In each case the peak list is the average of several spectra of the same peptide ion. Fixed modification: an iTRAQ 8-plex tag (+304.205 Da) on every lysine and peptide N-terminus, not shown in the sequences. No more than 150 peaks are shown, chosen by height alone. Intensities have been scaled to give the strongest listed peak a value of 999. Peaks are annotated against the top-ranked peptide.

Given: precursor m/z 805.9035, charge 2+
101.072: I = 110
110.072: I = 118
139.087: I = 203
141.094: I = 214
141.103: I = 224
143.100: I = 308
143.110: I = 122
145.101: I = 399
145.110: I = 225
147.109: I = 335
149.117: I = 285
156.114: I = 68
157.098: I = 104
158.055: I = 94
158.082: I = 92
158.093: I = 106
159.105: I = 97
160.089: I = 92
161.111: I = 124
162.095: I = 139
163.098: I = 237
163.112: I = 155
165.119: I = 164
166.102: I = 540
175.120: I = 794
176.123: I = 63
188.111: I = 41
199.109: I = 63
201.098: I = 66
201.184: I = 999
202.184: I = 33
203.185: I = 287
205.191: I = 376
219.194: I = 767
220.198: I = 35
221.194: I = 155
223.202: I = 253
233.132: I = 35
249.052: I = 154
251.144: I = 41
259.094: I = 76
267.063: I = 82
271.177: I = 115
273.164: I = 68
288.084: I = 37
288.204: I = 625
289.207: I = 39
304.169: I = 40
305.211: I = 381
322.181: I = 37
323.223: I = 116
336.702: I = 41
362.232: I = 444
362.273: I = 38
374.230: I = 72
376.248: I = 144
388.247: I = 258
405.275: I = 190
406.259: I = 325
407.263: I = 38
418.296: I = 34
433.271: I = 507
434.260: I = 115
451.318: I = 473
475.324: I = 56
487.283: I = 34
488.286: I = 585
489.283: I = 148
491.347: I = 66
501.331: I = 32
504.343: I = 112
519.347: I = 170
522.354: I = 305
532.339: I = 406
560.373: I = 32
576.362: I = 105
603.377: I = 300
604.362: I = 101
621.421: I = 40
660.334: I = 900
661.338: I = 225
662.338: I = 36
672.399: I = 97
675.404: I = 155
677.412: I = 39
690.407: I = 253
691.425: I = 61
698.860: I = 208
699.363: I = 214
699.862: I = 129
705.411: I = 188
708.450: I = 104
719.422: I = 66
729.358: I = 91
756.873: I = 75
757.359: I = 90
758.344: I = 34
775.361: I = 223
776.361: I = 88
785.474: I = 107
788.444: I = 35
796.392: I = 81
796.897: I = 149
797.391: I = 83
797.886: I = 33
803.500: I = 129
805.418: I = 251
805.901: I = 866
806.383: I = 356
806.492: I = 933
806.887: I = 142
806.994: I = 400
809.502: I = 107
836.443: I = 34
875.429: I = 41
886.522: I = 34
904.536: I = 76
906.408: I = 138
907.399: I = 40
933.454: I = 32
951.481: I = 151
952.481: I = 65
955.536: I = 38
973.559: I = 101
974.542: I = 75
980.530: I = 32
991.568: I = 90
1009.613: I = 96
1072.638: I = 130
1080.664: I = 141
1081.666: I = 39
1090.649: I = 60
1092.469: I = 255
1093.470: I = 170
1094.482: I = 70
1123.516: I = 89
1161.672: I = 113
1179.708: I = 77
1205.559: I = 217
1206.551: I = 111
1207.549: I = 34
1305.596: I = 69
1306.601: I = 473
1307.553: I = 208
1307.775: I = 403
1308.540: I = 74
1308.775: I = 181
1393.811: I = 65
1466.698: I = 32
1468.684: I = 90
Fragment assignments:
158.09 → y1-NH3
175.12 → y1
176.12 → y1+i
271.18 → y2-NH3
288.08 → internal N(deam)GD
288.20 → y2
289.21 → y2+i
305.21 → tag ion
406.26 → b1
407.26 → b1+i
488.29 → y4
489.28 → y4+i
491.35 → a2
501.33 → b2-H2O
519.35 → b2
660.33 → y6
661.34 → y6+i
662.34 → y6+2i
677.41 → a4
705.41 → b4
757.36 → y7-H2O
775.36 → y7
776.36 → y7+i
796.90 → p-H2O^2
797.39 → p-H2O^2+i
797.89 → p-H2O^2+2i
805.90 → p^2
906.41 → y8
907.40 → y8+i
951.48 → b6
952.48 → b6+i
1092.47 → y10
1093.47 → y10+i
1094.48 → y10+2i
1205.56 → y11
1206.55 → y11+i
1207.55 → y11+2i
1305.60 → b10-H2O
Proposed sequence: TLGEMN(deam)GDAELR, secure, 99%
Molecular formula: C59[13C]7H111N18[15N]O25S
Monoisotopic mass: 1609.7924 Da

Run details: The sample comes from Escherichia coli. Fragmentation = HCD.